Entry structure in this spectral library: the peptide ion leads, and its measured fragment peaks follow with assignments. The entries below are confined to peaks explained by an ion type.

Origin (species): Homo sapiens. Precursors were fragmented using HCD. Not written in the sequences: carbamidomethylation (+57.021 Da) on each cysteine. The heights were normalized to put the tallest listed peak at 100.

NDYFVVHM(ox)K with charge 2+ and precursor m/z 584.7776
84.081 8 imm. K-NH3
87.056 18 a1
88.040 21 imm. D
110.072 32 imm. H
120.081 32 imm. F
129.103 15 y1-H2O
130.087 3 y1-NH3
136.076 100 imm. Y
147.113 3 y1
202.083 31 a2
209.140 3 int. VH-CO
212.067 6 b2-H2O
213.051 8 b2-NH3
219.150 3 int. FV-CO
230.077 68 b2
230.151 10 y2-CH4SO
237.135 12 int. VH
247.144 3 int. FV
251.104 10 int. DY-CO
276.137 5 y2-H2O
279.098 6 int. DY
283.145 13 int. YF-CO
285.102 11 int. HM(ox)
294.149 33 y2
311.140 8 int. YF
336.204 13 int. VVH
365.146 2 a3
367.209 27 y3-CH4SO
375.131 5 b3-H2O
376.114 10 b3-NH3
384.171 5 int. VHM(ox)
393.141 44 b3
410.209 2 int. YFV
413.197 2 y3-H2O
426.163 2 int. DYF
431.208 35 y3
466.278 18 y4-CH4SO
483.270 7 int. FVVH
530.277 18 y4
540.205 2 b4
565.345 24 y5-CH4SO
629.347 17 y5
712.416 26 y6-CH4SO
776.414 14 y6
939.474 2 y7
Probability: 99%

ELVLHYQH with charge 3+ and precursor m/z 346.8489
110.071 58 imm. H
136.075 3 imm. Y
138.066 2 y1-H2O
156.076 82 y1
185.164 35 int. LV-CO
213.159 11 int. LV
215.138 3 a2
223.155 4 int. LH-CO
225.123 3 b2-H2O
251.150 36 int. LH
266.123 2 y2-H2O
267.108 15 y2-NH3
273.132 2 int. HY-CO
284.135 3 y2
292.127 2 int. YQ
292.631 100 y4²⁺
301.129 14 int. HY
349.173 42 y5²⁺
350.218 12 int. VLH
398.709 18 y6²⁺
414.213 8 int. LHY
429.186 13 y3-H2O
447.196 39 y3
584.255 30 y4
Probability: 99%

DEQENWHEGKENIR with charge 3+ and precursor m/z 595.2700
110.072 28 imm. H
112.087 2 imm. R-NH3
158.093 3 y1-NH3
159.092 19 imm. W
175.119 38 y1
217.082 100 a2
226.083 11 int. EN-H2O
227.066 3 b2-H2O
228.135 2 int. NI
240.098 18 int. EQ-H2O
244.093 10 int. EN
245.076 42 b2
249.098 6 int. HE-H2O
258.108 4 int. EQ
267.109 15 int. HE
288.203 16 y2
324.145 11 int. WH
354.140 5 int. QEN-H2O
355.124 5 b3-H2O
372.150 5 int. QEN
373.134 5 b3
385.222 3 y3-NH3
402.245 41 y3
453.185 5 int. WHE
531.288 37 y4
567.233 3 int. ENWH
659.383 5 y5
699.380 5 y6-NH3
716.405 89 y6
827.438 6 y7-H2O
845.446 51 y7
982.514 20 y8
Probability: 99%

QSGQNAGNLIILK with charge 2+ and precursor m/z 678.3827
129.065 6 int. AG
129.102 29 y1-H2O
130.086 20 y1-NH3
147.112 61 y1
186.087 25 int. GQ
188.103 16 a2
198.087 17 b2-H2O
199.071 14 b2-NH3
199.180 7 int. LI-CO
216.097 25 b2
227.175 11 int. LI
242.185 10 y2-H2O
243.108 7 int. QN
255.109 12 b3-H2O
260.196 69 y2
273.118 42 b3
285.156 12 int. GNL
373.280 64 y3
383.165 14 b4-H2O
384.148 18 b4-NH3
398.239 15 int. GNLI
486.363 28 y4
498.194 20 b5-NH3
569.230 30 b6-NH3
599.446 12 y5
669.379 80 precursor-H2O²⁺
669.878 100 precursor-H2O²⁺+i
713.491 9 y6
739.308 16 b8-H2O
740.299 9 b8-NH3
770.511 83 y7
841.548 50 y8
852.391 25 b9-H2O
853.381 42 b9-NH3
938.556 9 y9-NH3
955.591 49 y9
965.475 31 b10-H2O
1066.624 8 y10-NH3
1078.558 18 b11-H2O
1140.668 27 y11
1227.705 11 y12
Probability: 99%

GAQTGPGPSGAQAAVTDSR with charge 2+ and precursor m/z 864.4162
129.065 3 b2
175.119 4 y1
185.092 2 int. PS
200.101 2 int. AQ
212.102 10 int. GPG
229.127 2 a3
230.112 2 int. QT
257.124 12 b3
262.150 53 y2
313.150 4 int. TGPG
340.158 3 b4-H2O
358.172 14 b4
377.176 10 y3
397.181 14 b5-H2O
415.195 10 b5
478.223 36 y4
551.258 15 b7-H2O
577.292 21 y5
580.288 6 y12²⁺
608.798 4 y13²⁺
648.327 18 y6
657.324 100 y14²⁺
685.836 32 y15²⁺
719.360 24 y7
735.346 3 b9-H2O
736.357 20 y16²⁺
736.864 21 y16²⁺+i
791.384 12 y17-H2O²⁺
792.364 4 b10-H2O
847.432 17 y8
855.402 19 precursor-H2O²⁺
918.456 4 y9
975.490 29 y10
1159.569 48 y12
1216.587 17 y13
1250.602 3 b15
1313.638 56 y14
1370.668 31 y15
1471.710 10 y16
Probability: 99%

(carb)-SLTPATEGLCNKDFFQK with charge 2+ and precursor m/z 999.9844
120.081 13 imm. F
129.102 13 y1-H2O
130.087 11 y1-NH3
131.045 4 b1
133.043 5 imm. C(cam)
141.102 10 int. PA-CO
147.113 16 y1
169.098 12 int. PA
199.108 7 int. TP
226.119 100 b2-H2O
244.130 20 b2
252.135 11 int. TPA-H2O
257.161 9 y2-H2O
258.145 22 y2-NH3
270.145 24 int. TPA
275.172 11 y2
317.182 7 a3
327.167 18 b3-H2O
345.178 35 b3
399.188 11 int. PATE
403.177 8 int. CNK
422.241 16 y3
456.211 9 int. PATEG
569.310 18 y4
628.809 7 y10²⁺
684.338 22 y5
812.433 15 y6
819.391 9 y14-NH3²⁺
827.901 17 y14²⁺
926.478 11 y7
1086.500 34 y8
1256.610 31 y10
1385.652 27 y11
1486.708 15 y12
1540.715 8 y13-NH3
1557.750 10 y13
1637.781 8 y14-NH3
1654.785 54 y14
Probability: 99%